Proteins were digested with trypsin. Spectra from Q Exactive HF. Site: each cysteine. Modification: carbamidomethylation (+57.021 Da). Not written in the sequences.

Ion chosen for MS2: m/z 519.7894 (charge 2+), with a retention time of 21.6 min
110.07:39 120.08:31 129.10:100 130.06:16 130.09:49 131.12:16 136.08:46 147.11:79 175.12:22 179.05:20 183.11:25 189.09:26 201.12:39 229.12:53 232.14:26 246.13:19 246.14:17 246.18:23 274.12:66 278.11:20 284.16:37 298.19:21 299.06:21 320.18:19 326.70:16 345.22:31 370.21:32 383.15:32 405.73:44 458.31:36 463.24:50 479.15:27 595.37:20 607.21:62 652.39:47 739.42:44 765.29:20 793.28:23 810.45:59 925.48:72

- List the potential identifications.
  #1 IDASGHLLGR: 99%

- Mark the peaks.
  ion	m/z
imm. H	110.07
y1	175.12
a2	201.12
b2	229.12
y2	232.14
y5 2+	298.19
y6 2+	326.70
y3	345.22
y7 2+	370.21
y8 2+	405.73
y4	458.31
y9 2+	463.24
y5	595.37
y6	652.39
y7	739.42
y8	810.45
y9	925.48

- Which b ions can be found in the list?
  b2.

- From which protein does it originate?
  Large ribosomal subunit protein uL13 (LOC116306645, A0A6P8IZI8, Actinia tenebrosa), residues 9 to 18.